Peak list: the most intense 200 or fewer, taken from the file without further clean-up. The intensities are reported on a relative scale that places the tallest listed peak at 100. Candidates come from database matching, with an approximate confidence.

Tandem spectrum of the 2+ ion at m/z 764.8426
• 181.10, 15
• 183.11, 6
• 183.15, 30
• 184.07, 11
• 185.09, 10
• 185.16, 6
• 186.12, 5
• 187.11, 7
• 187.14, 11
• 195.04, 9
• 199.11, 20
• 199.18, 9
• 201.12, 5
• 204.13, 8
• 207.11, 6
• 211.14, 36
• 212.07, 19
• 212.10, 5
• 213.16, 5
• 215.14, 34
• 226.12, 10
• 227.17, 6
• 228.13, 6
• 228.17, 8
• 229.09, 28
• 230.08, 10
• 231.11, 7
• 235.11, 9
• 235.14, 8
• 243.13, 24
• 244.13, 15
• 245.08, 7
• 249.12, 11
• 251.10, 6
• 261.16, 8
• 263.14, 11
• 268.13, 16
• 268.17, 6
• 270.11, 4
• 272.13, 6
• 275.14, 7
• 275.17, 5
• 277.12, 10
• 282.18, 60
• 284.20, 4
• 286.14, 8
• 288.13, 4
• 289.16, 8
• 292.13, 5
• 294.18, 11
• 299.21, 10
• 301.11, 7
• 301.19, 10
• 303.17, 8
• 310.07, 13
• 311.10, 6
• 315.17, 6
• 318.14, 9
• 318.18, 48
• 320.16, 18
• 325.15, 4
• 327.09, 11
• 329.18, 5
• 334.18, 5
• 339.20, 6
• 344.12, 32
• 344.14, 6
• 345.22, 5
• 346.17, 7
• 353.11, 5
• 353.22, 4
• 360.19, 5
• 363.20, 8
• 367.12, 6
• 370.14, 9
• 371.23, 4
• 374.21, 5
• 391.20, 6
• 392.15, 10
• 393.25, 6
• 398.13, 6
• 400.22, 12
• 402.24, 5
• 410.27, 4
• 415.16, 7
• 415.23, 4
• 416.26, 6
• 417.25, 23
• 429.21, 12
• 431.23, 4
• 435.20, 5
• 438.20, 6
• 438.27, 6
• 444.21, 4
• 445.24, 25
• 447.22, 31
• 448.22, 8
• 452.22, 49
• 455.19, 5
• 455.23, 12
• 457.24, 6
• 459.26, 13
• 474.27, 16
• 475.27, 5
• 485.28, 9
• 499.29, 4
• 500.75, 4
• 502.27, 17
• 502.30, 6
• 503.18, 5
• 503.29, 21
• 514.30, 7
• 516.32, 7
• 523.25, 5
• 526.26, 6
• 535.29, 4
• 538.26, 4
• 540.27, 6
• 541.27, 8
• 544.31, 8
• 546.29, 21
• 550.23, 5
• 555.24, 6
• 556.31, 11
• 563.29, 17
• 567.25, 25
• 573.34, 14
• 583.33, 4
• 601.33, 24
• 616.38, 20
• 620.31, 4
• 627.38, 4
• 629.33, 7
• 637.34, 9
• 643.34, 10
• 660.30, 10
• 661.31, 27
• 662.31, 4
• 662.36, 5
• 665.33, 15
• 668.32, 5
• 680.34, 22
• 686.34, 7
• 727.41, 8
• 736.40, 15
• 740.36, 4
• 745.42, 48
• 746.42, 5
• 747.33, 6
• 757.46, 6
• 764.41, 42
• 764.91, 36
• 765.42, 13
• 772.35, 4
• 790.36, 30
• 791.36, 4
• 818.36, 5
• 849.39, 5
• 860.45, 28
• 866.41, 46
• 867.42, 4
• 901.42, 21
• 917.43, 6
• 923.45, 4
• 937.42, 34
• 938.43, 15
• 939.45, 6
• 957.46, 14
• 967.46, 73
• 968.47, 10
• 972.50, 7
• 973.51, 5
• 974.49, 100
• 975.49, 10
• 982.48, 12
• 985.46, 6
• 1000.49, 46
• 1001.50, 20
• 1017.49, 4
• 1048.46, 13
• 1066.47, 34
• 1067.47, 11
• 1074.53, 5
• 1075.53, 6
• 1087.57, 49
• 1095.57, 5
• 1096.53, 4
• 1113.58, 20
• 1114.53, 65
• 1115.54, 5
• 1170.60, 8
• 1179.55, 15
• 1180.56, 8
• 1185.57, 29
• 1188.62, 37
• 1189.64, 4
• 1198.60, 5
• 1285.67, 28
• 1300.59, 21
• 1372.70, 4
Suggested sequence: NNDAFTWLDYNR (0.99)
PTMs: none
Elemental formula: C68H93N19O22
Calculated monoisotopic mass: 1527.6743 Da
Intensity explained: 19%
Backbone bonds with an ion: 9 of 11
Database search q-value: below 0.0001
Source protein: Serine esterase (CT1856, Q8KBD2)
Neutral mass: 1527.671 Da
Peak labels:
212.07 b2-NH3
229.09 b2
272.13 y2-NH3
289.16 y2
301.11 internal NDA
320.16 internal AFT
327.09 b3-NH3
344.12 b3
398.13 b4-NH3
415.16 b4
435.20 y3-NH3
452.22 y3
550.23 y4-NH3
567.25 y4
680.34 y5
849.39 y6-NH3
866.41 y6
867.42 y6 13C
967.46 y7
968.47 y7 13C
1114.53 y8
1115.54 y8 13C
1185.57 y9
1300.59 y10
Another precursor seems to contribute: IEEDKATGGVILEFEDVEGGGK (3+, m/z 764.71): y2 204.13, b2 243.13, y3 261.16, y4 318.18, y5 447.22, y6 546.29, y7 661.31, b6 686.34, y8 790.36, b9 901.42, y9 937.42, b10 1000.49, y10 1066.47, b11 1113.58, y11 1179.55

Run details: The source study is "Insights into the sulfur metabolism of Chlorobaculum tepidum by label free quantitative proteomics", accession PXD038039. Taxonomy: Chlorobaculum tepidum TLS. Recorded for this sample: material: whole cell lysate; time: 20 hours post incubation. The digesting enzyme was trypsin. Acquired with HCD fragmentation.